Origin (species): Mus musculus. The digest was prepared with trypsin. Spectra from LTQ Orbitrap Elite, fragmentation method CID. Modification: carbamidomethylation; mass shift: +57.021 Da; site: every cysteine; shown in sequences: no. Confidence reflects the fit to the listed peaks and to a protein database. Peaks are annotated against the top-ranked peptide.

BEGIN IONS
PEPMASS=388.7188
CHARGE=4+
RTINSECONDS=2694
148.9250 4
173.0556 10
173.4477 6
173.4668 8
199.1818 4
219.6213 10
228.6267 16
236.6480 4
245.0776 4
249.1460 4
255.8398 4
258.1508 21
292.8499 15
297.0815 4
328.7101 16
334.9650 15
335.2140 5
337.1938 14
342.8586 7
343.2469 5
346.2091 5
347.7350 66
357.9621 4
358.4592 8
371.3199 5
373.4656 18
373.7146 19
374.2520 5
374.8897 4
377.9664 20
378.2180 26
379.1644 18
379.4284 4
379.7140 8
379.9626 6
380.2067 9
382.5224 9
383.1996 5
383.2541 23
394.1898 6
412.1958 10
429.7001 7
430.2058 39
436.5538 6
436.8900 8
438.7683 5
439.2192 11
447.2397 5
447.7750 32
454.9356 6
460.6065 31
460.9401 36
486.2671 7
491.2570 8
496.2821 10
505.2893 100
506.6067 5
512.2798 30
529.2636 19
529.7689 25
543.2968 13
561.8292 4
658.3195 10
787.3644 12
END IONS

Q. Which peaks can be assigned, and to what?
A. 347.74 is y(6) 2+, 383.25 is y(7) 2+ +A, 255.84 is y(7) 3+, 447.78 is y(8) 2+ +E, 505.29 is y(9) 2+ +D, 337.19 is y(9) 3+, 561.83 is y(10) 2+ +L, 374.89 is y(10) 3+, 460.61 is y(12) 3+ +RT, 173.06 is b(1) +[+43.0058]-E, 430.21 is b(3) +RT, 543.30 is b(4) +L, 658.32 is b(5) +D, 787.36 is b(6) +E, 394.19 is b(6) 2+, 429.70 is b(7) 2+ +A, 438.77 is y(8)-H2O 2+, 496.28 is y(9)-H2O 2+, 412.20 is b(3)-H2O, 245.08 is DE internal, 486.27 is RTLD internal, 460.94 is y(12) 3+ isotope

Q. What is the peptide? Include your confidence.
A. [+43.0058]-ERTLDEAPKPPKK
Match confidence: probable

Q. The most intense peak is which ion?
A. The identity of the m/z 505.2893 peak is y(9) 2+: the last 9 residues (DEAPKPPKK), charge 2+.

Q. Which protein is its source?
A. Misshapen-like kinase 1 (Mink1, Q9JM52), residues 783 to 795.

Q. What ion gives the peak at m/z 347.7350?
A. The ion observed at m/z 347.7350 is y(6) 2+. It represents the last 6 residues (PKPPKK), charge 2+.